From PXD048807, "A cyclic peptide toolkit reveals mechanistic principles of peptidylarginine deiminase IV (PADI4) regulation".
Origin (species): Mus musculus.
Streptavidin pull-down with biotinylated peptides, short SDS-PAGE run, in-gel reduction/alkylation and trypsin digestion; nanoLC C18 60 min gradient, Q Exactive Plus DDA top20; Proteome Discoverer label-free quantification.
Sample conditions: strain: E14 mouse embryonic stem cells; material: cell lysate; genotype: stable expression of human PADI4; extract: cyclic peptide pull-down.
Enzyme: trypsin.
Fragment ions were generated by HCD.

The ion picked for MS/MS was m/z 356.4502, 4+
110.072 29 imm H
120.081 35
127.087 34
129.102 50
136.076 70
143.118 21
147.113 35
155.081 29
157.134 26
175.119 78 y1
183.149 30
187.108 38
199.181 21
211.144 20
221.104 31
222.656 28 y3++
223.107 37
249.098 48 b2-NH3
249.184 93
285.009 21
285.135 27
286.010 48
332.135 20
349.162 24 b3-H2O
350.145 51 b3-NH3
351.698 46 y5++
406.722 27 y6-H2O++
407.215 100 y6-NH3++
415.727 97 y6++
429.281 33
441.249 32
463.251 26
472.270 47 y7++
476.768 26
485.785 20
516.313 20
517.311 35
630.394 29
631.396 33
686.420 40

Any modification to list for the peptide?
No reportable modification.

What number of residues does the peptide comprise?
Length: 11 residues.

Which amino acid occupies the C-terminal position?
R = arginine.

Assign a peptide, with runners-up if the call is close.
QHTLLQEELRR, 99%

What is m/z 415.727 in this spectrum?
For m/z 415.727, the assignment is y6++: the last 6 residues (QEELRR), charge 2+.

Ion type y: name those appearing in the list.
y1, y3, y5, y6 and y7.

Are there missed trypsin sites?
Total missed: 1 (after R10).